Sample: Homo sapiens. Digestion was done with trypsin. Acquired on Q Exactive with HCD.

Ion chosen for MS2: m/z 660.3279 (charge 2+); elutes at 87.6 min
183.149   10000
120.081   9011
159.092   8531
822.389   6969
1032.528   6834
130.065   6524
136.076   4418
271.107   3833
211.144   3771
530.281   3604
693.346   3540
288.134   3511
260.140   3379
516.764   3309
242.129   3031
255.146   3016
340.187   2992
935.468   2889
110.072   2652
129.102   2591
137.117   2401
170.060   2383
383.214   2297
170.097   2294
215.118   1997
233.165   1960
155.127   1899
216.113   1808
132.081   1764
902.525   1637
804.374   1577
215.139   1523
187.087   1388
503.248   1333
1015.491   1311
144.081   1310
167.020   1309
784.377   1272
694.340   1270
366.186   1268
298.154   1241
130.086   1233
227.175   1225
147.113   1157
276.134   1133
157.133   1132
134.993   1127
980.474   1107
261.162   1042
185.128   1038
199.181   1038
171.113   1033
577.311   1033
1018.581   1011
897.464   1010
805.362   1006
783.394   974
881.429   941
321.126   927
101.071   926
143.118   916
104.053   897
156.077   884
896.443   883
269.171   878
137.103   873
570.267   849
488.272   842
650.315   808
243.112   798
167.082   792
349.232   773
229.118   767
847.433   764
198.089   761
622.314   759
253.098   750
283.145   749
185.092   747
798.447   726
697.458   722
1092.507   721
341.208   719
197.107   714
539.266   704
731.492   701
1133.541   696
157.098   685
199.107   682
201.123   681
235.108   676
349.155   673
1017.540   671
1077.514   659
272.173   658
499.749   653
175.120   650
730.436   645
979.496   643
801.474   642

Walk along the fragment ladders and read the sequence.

For precursor m/z 660.3279 and charge 2+: neutral mass 1318.641 Da.

Series: y; read from: C-terminus; start: water plus a proton (19.018):
y1 155.127: +136.109 = K(+8.01)
y2 269.171: +114.044 = N
y3 383.214: +114.043 = N
y4 530.281: +147.067 = F
y5 693.346: +163.065 = Y
y6 822.389: +129.043 = E
y7 935.468: +113.079 = L/I
y8 1032.528: +97.060 = P
Remainder from the last y ion to MH+: 287.12 = a gap (could be T + W, in either order)

These steps get as far as (287.12 Da)PLEYFNNK(+8), leaving the gaps open. I and L are not distinguished.

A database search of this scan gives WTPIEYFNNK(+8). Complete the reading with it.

The gap of 287.12 is WT, calculated 287.127.
Whole peptide: calculated 1318.644 Da, measured 1318.641.

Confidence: very strong
Annotation: 155.13 = y1+, 269.17 = y2+, 383.21 = y3+, 530.28 = y4+, 693.35 = y5+, 822.39 = y6+, 935.47 = y7+, 1032.53 = y8+, 516.76 = y8++, 288.13 = b2+, 137.12 = y1-H2O+, 366.19 = y3-NH3+, 804.37 = y6-H2O+, 805.36 = y6-NH3+, 1015.49 = y8-NH3+, 260.14 = a2+, 340.19 = internal PIE, 503.25 = internal PIEY, 650.32 = internal PIEYF, 120.08 = imm F, 136.08 = imm Y, 159.09 = imm W